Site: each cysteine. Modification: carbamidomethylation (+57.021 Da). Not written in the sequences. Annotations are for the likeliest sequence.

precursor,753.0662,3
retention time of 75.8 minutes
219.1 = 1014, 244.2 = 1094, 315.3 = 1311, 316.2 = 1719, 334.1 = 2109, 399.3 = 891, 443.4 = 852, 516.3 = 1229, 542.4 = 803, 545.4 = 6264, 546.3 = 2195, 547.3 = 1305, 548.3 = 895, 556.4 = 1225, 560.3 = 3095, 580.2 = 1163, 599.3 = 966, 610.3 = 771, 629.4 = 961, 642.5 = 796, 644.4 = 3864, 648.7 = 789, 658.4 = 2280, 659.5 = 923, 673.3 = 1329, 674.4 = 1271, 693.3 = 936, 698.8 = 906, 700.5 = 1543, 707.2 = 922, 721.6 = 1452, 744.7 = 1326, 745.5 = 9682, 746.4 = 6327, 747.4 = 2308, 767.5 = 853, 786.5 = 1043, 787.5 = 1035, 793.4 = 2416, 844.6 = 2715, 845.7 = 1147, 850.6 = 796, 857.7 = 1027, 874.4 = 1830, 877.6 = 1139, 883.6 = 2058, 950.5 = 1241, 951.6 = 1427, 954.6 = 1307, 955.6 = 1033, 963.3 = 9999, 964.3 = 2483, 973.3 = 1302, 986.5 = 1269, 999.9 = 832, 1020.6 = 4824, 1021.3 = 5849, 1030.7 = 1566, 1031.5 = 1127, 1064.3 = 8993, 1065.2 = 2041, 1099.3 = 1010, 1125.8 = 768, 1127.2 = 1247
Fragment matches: 219.1: b2+, 316.2: b3-H2O+, 334.1: b3+, 545.4: y5+, 546.3: y5+ isotope, 560.3: b5+, 580.2: y11++, 642.5: y18+++, 658.4: y6+, 659.5: y6+ isotope, 673.3: b6+, 745.5: y7+, 786.5: b7+, 844.6: y8+, 845.7: y8+ isotope, 986.5: b9+, 1020.6: b19++ or y19++, 1030.7: y10+, 1031.5: y10+ isotope
Likeliest peptide: MSDPELIEAIKDAVSIPVMAK (very high)
Modified residues: none; Elemental formula: C99H169N23O32S2; Mass error: +1.0 ppm; Bonds covered: 12 of 20; Measured neutral mass: 2256.177 Da; Residues the ladder does not order: M1-S2, P4-E5, E8-A9, D12-A13, P17-K21

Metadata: Taxonomy: Cutibacterium granulosum DSM 20700. The peptides result from digestion with trypsin. Measured on Orbitrap Fusion Lumos (CID). MS2 resolution: low (0.5 m/z tolerance).